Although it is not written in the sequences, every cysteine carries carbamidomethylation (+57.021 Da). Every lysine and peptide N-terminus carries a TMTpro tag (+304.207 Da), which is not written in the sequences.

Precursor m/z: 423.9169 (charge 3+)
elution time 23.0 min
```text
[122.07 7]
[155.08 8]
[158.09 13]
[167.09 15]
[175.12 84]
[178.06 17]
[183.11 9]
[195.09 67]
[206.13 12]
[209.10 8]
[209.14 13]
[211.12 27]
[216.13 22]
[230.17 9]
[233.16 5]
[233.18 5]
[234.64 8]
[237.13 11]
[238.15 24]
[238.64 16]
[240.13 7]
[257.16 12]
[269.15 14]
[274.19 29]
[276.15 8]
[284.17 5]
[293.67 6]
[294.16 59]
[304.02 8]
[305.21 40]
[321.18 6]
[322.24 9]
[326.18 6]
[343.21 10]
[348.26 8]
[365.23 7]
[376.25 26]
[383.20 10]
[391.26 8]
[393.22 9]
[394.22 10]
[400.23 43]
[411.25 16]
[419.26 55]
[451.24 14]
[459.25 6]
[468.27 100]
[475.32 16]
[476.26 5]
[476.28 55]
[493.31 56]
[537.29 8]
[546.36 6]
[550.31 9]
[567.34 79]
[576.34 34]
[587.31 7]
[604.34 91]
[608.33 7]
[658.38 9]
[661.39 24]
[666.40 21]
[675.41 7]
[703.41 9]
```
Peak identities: 175.12 = y1 | 274.19 = y2 | 411.25 = y3 | 206.13 = y3++ | 468.27 = y4 | 234.64 = y4++ | 567.34 = y5 | 284.17 = y5++ | 666.40 = y6 | 419.26 = b1 | 476.28 = b2 | 604.34 = b3 | 703.41 = b4 | 158.09 = y1-NH3 | 257.16 = y2-NH3 | 394.22 = y3-NH3 | 451.24 = y4-NH3 | 550.31 = y5-NH3 | 459.25 = b2-NH3 | 587.31 = b3-NH3 | 391.26 = a1 | 576.34 = a3 | 675.41 = a4 | 167.09 = int(GH-CO) | 195.09 = int(GH) | 209.14 = int(HV-CO) | 237.13 = int(HV) | 294.16 = int(VGH) | 393.22 = int(VVGH) | 305.21 = intact tag
Suggested sequence: NGQVVGHVR
Match confidence: 99%
PTMs: only the fixed ones
Formula: C48[13C]7H93N17[15N]2O15
Theoretical neutral mass: 1268.7274 Da
Mass error: +1.2 ppm
Intensity explained: 66%
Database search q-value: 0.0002
Source protein: Sarcosine dehydrogenase, mitochondrial (Sardh, Q64380)
Residues: 846-854
Neutral mass: 1268.729 Da
Residues whose order the peaks leave open: none
Further peaks fit a co-eluting peptide: AVADAHGPAR (3+), giving 343.21 = y3 | 400.23 = y4 | 475.32 = b2 | 537.29 = y5 | 546.36 = b3 | 608.33 = y6 | 661.39 = b4

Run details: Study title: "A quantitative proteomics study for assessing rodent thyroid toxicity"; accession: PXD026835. The material is from Rattus norvegicus. Sample details: strain: Wistar (RjHan:WI), male; material: liver; fraction: 1. Proteins were subjected to digestion with trypsin. Setup: Q Exactive HF, HCD.